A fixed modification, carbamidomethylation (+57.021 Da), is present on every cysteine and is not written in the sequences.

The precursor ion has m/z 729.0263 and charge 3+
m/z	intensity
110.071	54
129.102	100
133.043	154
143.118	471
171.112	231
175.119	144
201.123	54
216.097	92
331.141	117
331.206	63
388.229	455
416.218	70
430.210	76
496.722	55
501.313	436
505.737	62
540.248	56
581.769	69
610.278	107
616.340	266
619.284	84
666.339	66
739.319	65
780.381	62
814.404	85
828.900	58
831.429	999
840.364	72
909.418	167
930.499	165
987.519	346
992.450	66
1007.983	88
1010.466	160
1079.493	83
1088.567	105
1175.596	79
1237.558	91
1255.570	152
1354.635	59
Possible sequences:
  AVCVVHNETSTGVTNDIGGVR (prob. 0.99)
Modifications: only the fixed ones; Calculated monoisotopic mass: 2184.0593 Da; Matched intensity: 92%; Bond coverage: 17 of 20; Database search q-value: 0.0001; Protein match: alanine--glyoxylate transaminase (Mp_1g21010, A0AAF6ASH8); Species: Marchantia polymorpha
Ion assignments: 831.429 is y8; 143.118 is a2; 388.229 is y4; 501.313 is y5; 987.519 is y10; 616.340 is y6; 171.112 is b2; 909.418 is b8; 930.499 is y9; 1010.466 is b9; 133.043 is imm. C(cam); 1255.570 is b12; 175.119 is y1; 331.141 is b3; 1088.567 is y11; 216.097 is internal-TN; 1237.558 is b12-18; 1007.983 is y19(2+); 814.404 is y8-17; 619.284 is b12-18(2+); 1079.493 is b10-18; 1175.596 is y12; 430.210 is b4; 416.218 is y8(2+); 992.450 is b9-18; 666.339 is b6; 331.206 is y3; 780.381 is b7; 505.737 is b9(2+); 1354.635 is b13; 828.900 is y16(2+); 540.248 is b10-18(2+); 110.071 is imm. H; 201.123 is internal-VT

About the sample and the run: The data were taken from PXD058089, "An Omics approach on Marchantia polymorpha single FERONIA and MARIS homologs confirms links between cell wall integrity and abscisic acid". organism=Marchantia polymorpha. The sample: run type: fraction series; material: thallus with rhizoids; pooled conditions: Tak-1, Tak-2, Mpfer-1, Mpmri-1; extract: strong cation exchange fractionation; fraction: SCX fraction 7. Proteolytic enzyme: trypsin. The measurements used Q Exactive Plus as the mass spectrometer and HCD for fragmentation.